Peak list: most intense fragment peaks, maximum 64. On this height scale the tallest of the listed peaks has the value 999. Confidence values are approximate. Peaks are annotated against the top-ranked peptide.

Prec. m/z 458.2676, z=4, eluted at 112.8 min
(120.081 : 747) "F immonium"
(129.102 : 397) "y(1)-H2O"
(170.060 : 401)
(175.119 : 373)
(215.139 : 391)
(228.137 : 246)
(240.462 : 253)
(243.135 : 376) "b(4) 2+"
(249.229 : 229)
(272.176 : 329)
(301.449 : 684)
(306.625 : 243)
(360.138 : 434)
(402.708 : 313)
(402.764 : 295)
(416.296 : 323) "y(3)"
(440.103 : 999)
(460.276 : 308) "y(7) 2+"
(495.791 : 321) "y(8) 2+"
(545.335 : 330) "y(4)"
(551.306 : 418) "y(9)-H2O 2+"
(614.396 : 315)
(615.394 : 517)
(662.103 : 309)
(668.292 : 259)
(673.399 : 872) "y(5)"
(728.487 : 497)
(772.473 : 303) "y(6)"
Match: VKQEIIEAFVQELRK (prob. 0.99)
Matched intensity: 38%
Backbone bonds with an ion: 7 of 14
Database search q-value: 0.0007
Order not fixed by the main ion series: V1-E4, I5-E7, L13-K15

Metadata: The sample was obtained from Sus scrofa domesticus. The peptides result from digestion with trypsin. Fragmentation was carried out by HCD, with Q Exactive HF as the instrument.